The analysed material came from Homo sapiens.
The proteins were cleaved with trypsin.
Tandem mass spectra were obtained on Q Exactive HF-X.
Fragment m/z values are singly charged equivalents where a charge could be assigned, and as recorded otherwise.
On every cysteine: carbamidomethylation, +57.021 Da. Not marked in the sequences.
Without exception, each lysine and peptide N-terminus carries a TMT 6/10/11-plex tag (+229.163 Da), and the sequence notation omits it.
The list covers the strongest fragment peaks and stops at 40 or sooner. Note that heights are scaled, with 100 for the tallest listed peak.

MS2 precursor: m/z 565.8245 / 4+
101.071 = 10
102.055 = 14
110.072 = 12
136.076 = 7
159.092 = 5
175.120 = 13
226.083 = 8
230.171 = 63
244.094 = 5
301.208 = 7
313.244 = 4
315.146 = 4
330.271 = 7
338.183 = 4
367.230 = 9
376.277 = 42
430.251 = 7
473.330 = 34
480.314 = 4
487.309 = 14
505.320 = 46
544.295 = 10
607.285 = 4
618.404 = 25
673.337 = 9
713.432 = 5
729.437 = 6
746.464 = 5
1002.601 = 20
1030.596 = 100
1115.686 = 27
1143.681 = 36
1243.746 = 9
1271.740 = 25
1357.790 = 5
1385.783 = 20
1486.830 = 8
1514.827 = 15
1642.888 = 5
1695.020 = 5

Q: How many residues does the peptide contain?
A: It contains 13 residues.

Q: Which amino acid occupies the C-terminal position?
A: Lysine, symbol K.

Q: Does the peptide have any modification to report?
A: The answer is no.

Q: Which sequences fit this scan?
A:
- AENEKIQNEQLEK, near certain, 99%

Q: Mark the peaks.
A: 376.277 = y1, 505.320 = y2, 618.404 = y3, 746.464 = y4, 301.208 = b1, 430.251 = b2, 544.295 = b3, 673.337 = b4, 1030.596 = b5, 1143.681 = b6, 1271.740 = b7, 1385.783 = b8, 1514.827 = b9, 1642.888 = b10, 487.309 = y2-H2O, 729.437 = y4-NH3, 1002.601 = a5, 1115.686 = a6, 1243.746 = a7, 1357.790 = a8, 1486.830 = a9, 226.083 = int EN-H2O, 244.094 = int EN, 101.071 = imm(Q), 102.055 = imm(E), 230.171 = cleaved tag

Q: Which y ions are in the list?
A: y1, y2, y3 and y4.

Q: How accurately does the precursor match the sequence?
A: With a calculated m/z of 565.8243, the error comes to +0.4 ppm.

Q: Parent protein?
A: Nucleoprotein TPR (TPR, P12270), residues 687 to 699.